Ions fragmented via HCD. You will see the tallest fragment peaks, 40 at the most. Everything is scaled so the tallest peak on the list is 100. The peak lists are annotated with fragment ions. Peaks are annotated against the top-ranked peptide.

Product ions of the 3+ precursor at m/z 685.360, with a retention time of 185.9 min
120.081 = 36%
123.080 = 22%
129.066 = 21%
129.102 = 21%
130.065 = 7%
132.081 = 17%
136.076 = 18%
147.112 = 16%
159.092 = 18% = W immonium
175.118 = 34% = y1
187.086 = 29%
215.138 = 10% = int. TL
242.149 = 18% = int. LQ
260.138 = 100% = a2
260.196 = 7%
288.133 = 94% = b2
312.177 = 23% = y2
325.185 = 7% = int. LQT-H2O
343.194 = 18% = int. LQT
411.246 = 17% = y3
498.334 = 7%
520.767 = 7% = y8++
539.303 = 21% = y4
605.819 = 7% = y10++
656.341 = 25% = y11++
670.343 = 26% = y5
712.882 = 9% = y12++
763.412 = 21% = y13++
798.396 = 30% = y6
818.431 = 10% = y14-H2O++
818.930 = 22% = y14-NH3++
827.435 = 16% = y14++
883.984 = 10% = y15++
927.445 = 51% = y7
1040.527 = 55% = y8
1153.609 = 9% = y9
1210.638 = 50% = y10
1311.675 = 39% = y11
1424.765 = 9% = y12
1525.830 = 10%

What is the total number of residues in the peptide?
Peptide length = 17 residues.

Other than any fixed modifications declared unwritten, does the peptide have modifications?
No reportable modification.

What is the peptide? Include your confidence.
TWLQTLTGLLEQMQVHR
Assignment confidence: 90%